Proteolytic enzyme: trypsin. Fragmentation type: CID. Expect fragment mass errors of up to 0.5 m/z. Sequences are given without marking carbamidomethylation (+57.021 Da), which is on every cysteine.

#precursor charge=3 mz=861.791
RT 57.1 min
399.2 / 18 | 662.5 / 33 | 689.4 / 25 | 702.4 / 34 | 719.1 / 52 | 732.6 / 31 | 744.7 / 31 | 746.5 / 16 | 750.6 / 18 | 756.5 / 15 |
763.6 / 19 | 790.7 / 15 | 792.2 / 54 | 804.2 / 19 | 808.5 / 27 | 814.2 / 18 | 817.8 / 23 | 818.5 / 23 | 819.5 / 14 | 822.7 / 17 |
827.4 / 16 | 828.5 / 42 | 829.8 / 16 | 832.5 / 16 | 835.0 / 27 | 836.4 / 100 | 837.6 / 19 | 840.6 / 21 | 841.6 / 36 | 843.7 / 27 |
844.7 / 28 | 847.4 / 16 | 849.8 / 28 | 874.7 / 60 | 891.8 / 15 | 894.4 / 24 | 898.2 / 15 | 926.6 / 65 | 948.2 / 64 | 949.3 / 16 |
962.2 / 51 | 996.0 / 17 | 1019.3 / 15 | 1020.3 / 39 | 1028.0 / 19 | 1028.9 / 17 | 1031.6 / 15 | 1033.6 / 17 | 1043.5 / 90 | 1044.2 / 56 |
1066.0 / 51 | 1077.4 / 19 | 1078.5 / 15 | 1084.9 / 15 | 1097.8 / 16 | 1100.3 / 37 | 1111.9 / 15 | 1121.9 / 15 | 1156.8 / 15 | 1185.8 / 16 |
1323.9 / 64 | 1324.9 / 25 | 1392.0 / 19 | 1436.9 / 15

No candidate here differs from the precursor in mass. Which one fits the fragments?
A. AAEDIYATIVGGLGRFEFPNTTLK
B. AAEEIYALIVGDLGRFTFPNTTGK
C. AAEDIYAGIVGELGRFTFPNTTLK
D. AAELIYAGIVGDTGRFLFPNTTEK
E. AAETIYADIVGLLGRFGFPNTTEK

Which one? D, AAELIYAGIVGDTGRFLFPNTTEK.

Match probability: 99%
Assignments: 689.4 [y6] | 744.7 [b15 2+] | 763.6 [y13 2+] | 792.2 [y14 2+] | 817.8 [b16 2+] | 836.4 [y7] | 841.6 [y15 2+] | 874.7 [b17 2+] | 898.2 [y16 2+] | 926.6 [y17 2+] | 948.2 [b18 2+] | 962.2 [y18 2+] | 1043.5 [y19 2+] | 1100.3 [y20 2+] | 1156.8 [y21 2+]